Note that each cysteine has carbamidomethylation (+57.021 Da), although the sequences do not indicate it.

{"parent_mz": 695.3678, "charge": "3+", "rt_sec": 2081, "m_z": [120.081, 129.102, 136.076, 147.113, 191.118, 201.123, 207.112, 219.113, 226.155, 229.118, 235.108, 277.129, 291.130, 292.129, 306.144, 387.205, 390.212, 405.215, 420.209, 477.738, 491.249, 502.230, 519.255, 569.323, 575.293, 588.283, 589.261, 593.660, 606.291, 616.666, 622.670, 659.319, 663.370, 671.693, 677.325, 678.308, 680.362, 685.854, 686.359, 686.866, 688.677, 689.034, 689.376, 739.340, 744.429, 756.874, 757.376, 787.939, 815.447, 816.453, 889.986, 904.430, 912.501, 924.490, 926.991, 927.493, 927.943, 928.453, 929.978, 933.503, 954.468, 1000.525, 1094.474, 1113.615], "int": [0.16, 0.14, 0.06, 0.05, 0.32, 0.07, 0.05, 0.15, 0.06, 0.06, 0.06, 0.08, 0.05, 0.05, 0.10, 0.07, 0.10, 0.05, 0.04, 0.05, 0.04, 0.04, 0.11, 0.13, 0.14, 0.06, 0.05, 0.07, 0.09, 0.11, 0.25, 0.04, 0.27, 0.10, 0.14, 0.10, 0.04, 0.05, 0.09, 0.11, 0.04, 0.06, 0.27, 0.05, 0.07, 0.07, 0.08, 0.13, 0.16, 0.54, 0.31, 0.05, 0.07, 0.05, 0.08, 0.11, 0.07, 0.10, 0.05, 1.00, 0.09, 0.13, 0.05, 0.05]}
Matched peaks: 147.11 (y1), 420.21 (y4), 744.43 (y13^2), 787.94 (y14^2), 816.45 (y15^2), 889.99 (y16^2), 593.66 (y16^3), 933.50 (y17^2), 622.67 (y17^3), 671.69 (y18^3), 219.11 (b2), 306.14 (b3), 129.10 (y1-18), 924.49 (y17-18^2), 191.12 (a2), 689.38 (prec-18^3), 207.11 (internal-FS-28), 235.11 (internal-FS), 292.13 (internal-SFG), 120.08 (imm(F))
Peptide matches:
1) AFSFGSGLIRHQIIHSGEK (90%)
Chemical formula: C94H146N28O26; Monoisotopic mass: 2083.0963 Da; Precursor mass error: -7.1 ppm; Bond coverage: 8 of 18; Stretches of unproven order: G7-H15, S16-E18

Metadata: Recorded for this sample: run type: standard. For these spectra the fragmentation method was HCD. Sample: chemically synthesised peptides.